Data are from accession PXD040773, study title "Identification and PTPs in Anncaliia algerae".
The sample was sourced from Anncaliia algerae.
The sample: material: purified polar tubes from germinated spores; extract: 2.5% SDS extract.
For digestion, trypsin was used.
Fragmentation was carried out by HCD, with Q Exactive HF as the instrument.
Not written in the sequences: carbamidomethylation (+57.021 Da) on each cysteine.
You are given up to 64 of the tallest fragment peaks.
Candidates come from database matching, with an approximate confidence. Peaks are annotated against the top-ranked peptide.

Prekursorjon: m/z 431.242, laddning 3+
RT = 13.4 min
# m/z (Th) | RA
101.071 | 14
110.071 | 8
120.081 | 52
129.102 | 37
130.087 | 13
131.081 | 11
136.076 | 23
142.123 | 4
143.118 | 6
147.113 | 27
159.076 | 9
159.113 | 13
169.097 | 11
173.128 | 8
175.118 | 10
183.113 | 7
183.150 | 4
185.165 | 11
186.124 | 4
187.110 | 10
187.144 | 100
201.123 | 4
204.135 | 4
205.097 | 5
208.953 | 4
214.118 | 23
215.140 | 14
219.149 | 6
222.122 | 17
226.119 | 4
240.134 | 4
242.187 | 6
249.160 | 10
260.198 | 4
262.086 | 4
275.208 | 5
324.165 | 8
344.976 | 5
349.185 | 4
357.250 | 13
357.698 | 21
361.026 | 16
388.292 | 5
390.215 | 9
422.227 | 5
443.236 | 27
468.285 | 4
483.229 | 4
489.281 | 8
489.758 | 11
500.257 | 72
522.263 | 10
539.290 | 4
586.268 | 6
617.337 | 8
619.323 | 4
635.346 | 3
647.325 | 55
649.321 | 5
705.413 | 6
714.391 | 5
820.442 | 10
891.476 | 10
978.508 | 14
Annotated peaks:
147.113 y1
275.208 y2
388.292 y3
705.413 y6
820.442 y7
891.476 y8
978.508 y9
489.758 y9^2+
539.290 y10^2+
215.140 b2
129.102 y1-H2O
130.087 y1-NH3
187.144 a2
What it could be:
1. TIVSADSTELKK	99%
Intensity explained: 30%
Cleavages seen: 8 of 11
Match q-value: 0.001
Protein match: Large ribosomal subunit protein uL18 C-terminal eukaryotes domain-containing protein (H312_02061, A0A059F0M7)
Location: 83-94
Species: Anncaliia algerae
Measured neutral mass: 1290.704 Da